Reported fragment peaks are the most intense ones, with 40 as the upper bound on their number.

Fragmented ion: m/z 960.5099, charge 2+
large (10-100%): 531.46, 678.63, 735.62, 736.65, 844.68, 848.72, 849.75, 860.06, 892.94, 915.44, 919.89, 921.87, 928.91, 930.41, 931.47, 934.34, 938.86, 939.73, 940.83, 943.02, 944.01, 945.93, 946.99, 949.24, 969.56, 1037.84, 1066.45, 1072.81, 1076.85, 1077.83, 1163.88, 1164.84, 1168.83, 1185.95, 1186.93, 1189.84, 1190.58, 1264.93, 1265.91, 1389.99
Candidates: {"VVNETLTSLDLGFNEIR": "fairly confident"}
Modified residues: none; Formula: C84H138N22O29; Calculated monoisotopic mass: 1919.0000 Da; Precursor mass error: +2.7 ppm; Intensity explained: 42%; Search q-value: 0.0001; Observed mass: 1919.005 Da; Residues whose order the peaks leave open: V1-L6, L9-D10, N14-R17
Peaks accounted for:
735.62  y6
1264.93  y11
848.72  y7
1265.91  y11 13C
1163.88  y10
1076.85  y9
736.65  y6 13C
1164.84  y10 13C
1077.83  y9 13C
1185.95  b11
1072.81  b10
844.68  b8
678.63  y5
1389.99  b13
531.46  y4
1168.83  b11-17
1186.93  b11 13C

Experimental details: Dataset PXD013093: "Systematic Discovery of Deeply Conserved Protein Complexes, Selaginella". Sample from Selaginella moellendorffii. Conditions of this sample: run type: fraction series; material: green tissue; extract: native protein extract, size exclusion chromatography; fraction: SEC fraction 20. Proteins were cut into peptides with trypsin. Instrument: Orbitrap Fusion Lumos. MS2 resolution: low (0.5 m/z tolerance).